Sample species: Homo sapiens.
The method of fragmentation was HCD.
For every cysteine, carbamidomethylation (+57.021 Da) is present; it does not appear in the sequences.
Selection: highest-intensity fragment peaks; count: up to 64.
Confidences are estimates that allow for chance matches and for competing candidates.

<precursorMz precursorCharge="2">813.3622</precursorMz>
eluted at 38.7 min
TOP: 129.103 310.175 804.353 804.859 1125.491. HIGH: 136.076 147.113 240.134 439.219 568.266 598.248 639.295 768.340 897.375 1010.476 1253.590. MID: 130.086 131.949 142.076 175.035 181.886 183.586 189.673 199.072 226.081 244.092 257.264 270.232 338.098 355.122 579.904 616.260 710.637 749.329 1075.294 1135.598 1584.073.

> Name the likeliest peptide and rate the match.
ENEKDLEEAEEYK (confidence 99%)

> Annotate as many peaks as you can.
- 147.113: y1
- 310.175: y2
- 439.219: y3
- 568.266: y4
- 639.295: y5
- 768.340: y6
- 897.375: y7
- 1010.476: y8
- 1125.491: y9
- 1253.590: y10
- 244.092: b2
- 616.260: b5
- 129.103: y1-H2O
- 130.086: y1-NH3
- 226.081: b2-H2O
- 355.122: b3-H2O
- 598.248: b5-H2O
- 804.353: prec-H2O^2
- 804.859: prec-NH3^2
- 136.076: Y immonium

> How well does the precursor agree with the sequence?
Taking 813.3625 as the calculated m/z, the error equals -0.4 ppm.

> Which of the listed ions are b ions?
b2 and b5.